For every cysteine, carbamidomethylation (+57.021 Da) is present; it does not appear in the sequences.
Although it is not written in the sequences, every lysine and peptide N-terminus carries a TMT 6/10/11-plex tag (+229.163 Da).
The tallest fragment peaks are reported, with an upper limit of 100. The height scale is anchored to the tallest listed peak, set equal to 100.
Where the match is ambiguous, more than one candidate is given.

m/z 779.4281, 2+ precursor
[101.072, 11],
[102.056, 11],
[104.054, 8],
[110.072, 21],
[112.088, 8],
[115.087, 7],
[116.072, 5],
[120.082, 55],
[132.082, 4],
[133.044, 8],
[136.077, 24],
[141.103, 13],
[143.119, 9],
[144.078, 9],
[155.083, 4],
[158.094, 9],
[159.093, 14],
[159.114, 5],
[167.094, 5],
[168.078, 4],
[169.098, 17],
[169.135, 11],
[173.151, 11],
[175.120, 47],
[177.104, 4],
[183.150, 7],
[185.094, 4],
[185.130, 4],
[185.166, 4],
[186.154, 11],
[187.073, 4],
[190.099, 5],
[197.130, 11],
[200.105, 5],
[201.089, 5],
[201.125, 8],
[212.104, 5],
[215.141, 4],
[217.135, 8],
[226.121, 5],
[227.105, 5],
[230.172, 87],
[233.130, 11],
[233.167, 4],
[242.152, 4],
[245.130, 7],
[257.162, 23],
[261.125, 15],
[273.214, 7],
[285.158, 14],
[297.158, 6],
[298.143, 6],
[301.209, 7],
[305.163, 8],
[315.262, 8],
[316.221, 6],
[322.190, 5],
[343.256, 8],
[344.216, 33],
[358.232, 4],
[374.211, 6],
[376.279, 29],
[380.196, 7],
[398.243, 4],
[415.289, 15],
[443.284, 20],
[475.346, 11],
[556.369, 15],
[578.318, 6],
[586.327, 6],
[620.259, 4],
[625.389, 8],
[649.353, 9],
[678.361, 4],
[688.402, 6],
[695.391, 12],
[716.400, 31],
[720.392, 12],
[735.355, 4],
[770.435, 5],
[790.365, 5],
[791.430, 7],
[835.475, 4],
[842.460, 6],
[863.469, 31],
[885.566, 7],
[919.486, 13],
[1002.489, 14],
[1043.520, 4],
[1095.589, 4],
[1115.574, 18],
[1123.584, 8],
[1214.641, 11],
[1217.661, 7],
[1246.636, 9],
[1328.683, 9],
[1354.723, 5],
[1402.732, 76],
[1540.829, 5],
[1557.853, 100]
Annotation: 175.120 y1 +R, 322.190 y2 +F, 695.391 y5 +PYI, 842.460 y6 +F, 1002.489 y7 +C, 1115.574 y8 +L, 1214.641 y9 +V, 344.216 b1 +N, 443.284 b2 +V, 556.369 b3 +L, 716.400 b4 +C, 863.469 b5 +F, 1123.584 b7 +PY, 158.094 y1-NH3, 305.163 y2-NH3, 678.361 y5-NH3, 316.221 a1, 415.289 a2, 688.402 a4, 835.475 a5, 1095.589 a7, 770.435 parent-H2O++, 1557.853 parent, 374.211 int. PYI, 112.088 imm R-NH3, 120.082 imm F, 133.044 imm C(cam), 136.077 imm Y, 230.172 whole tag
First choice: NVLCFPYIFR
Assignment confidence: high, 99%
Next best: nothing close
Molecular formula: C72[13C]4H113N16[15N]O16S; Monoisotopic mass: 1556.8376 Da; Mass error: +2.6 ppm; Backbone bonds with an ion: 8 of 9; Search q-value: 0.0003; From protein: Malic enzyme (NADP) (maeB, Q0KCX7); Organism: Cupriavidus necator; Residues the ladder does not order: P6-Y7

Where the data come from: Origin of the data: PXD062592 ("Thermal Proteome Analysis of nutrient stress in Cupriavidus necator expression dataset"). Sample origin: Cupriavidus necator H16. Recorded for this sample: strain: H16; material: cells. Digestion of the proteins employed trypsin. Recorded on Q Exactive. These are deconvoluted peaks, so an ion of higher charge, the precursor included, can appear at its 1+ m/z.